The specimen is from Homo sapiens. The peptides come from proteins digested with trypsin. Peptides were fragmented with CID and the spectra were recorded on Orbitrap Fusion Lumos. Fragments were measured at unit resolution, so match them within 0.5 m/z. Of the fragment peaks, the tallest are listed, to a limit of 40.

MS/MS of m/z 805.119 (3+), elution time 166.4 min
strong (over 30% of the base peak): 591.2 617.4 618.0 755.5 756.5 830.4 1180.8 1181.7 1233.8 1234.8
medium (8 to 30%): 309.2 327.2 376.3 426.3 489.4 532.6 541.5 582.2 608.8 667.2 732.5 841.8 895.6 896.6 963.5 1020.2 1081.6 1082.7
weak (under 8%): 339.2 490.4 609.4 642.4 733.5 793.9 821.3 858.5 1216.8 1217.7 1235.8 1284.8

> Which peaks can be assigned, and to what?
376.3 -> y1 +K[TMT6plex], 489.4 -> y2 +L, 732.5 -> y4 +NE, 895.6 -> y5 +Y, 1233.8 -> y8 +PLQ, 617.4 -> y8^2+, 667.2 -> y9^2+ +V, 830.4 -> y12^2+ +PTQ, 642.4 -> b4, 755.5 -> b5 +L, 1081.6 -> b8 +PTQ, 541.5 -> b8^2+, 1180.8 -> b9 +V, 591.2 -> b9^2+, 841.8 -> b13^2+, 963.5 -> b15^2+ +NE, 1216.8 -> y8-NH3, 532.6 -> b8-H2O^2+, 582.2 -> b9-H2O^2+, 490.4 -> y2 M+1, 733.5 -> y4 M+1, 756.5 -> b5 M+1, 896.6 -> y5 M+1, 1082.7 -> b8 M+1, 1181.7 -> b9 M+1, 1217.7 -> y8-NH3 M+1

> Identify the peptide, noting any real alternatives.
[TMT6plex]-EDPALPTQVPLQYNELK[TMT6plex]
Estimated confidence: 0.99